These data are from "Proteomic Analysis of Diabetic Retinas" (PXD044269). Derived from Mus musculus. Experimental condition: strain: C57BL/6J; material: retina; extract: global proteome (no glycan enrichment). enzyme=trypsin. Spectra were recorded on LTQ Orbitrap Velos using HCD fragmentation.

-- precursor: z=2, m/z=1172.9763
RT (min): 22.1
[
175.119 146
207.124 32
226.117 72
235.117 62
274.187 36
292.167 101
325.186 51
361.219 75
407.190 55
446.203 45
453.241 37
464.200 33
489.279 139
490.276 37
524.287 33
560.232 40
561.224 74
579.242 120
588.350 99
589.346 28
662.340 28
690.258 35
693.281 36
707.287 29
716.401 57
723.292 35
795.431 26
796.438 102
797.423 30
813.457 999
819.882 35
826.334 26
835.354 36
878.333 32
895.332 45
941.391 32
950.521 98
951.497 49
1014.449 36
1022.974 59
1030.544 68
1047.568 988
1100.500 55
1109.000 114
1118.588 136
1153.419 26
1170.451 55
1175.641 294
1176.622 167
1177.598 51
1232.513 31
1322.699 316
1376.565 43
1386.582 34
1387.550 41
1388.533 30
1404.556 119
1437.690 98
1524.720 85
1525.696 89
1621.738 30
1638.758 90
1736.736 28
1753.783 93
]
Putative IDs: unknown